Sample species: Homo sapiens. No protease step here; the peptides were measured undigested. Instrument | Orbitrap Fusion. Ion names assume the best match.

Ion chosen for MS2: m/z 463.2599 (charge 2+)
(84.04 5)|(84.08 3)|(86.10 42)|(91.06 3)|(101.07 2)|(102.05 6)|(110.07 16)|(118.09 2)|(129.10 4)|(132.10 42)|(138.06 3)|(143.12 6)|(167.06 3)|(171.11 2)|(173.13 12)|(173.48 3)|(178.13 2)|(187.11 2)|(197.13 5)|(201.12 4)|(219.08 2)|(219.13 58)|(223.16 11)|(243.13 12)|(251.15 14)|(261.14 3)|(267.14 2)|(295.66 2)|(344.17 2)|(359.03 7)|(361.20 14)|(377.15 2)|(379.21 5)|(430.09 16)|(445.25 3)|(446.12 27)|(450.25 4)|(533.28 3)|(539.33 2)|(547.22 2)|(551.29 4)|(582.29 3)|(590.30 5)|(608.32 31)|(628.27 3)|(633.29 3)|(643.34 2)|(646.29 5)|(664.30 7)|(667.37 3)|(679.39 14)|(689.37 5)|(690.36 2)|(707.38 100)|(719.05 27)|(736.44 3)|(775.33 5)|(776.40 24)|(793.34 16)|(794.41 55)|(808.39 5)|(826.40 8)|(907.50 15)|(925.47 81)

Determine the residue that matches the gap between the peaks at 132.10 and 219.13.
Delta = 87.03; match: serine (S) (residue mass 87.03).

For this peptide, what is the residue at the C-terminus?
It is leucine or isoleucine (L/I).

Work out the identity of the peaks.
y(1) +L (132.10), y(2) +S (219.13), b(2) +HL (251.15), b(3) +Q (379.21), b(4) +A (450.25), b(5) +T (551.29), b(6) +G (608.32), b(7) +V (707.38), b(8) +S (794.41), y(2)-H2O (201.12), b(3)-H2O (361.20), b(5)-H2O (533.28), b(5)-H2O(2+) (267.14), b(6)-H2O (590.30), b(6)-H2O(2+) (295.66), b(7)-H2O (689.37), b(7)-NH3 (690.36), b(8)-H2O (776.40), a(2) (223.16), a(7) (679.39), internal-VS (187.11), imm(Q-NH3) (84.04), imm(L/I) (86.10), imm(Q) (101.07), imm(H) (110.07)

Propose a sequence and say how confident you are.
HLQATGVSL - 99%

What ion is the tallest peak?
The ion observed at m/z 707.38 is b(7). It represents the first 7 residues (HLQATGV), charge 1+.

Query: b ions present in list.
b2, b3, b4, b5, b6, b7 and b8.

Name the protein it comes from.
Cullin-3 (CUL3, Q13618), residues 490 to 498.